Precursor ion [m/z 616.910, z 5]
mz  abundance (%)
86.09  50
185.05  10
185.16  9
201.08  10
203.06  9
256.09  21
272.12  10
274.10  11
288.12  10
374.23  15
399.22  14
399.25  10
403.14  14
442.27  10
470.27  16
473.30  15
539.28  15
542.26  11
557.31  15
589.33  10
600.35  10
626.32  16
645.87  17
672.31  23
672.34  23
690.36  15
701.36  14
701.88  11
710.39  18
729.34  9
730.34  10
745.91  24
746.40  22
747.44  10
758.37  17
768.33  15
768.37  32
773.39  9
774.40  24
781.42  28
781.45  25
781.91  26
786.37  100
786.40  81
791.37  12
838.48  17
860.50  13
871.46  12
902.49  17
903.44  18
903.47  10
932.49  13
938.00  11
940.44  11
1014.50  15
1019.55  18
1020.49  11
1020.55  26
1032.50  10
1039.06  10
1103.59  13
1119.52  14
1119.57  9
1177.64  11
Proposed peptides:
* FGGAGPGAGGGGPSQQLAGGPPQQFALSNSAAIR | 60%
Measured neutral mass: 3079.514 Da
Assignments:
- b11, 786.37
- b9, 672.31
- y9, 902.49
- b11-H2O, 768.33
- y7-NH3, 701.36
- y13++, 701.88
- b13, 940.44
- y11, 1177.64
- y11++, 589.33
- b10, 729.34
- y22++, 1119.57

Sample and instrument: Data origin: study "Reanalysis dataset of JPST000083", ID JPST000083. The biological material was derived from Homo sapiens. Sample details: strain: 414C2 induced pluripotent stem cell line; material: cells. Protein cleavage by trypsin. For these measurements the instrument was TripleTOF 5600.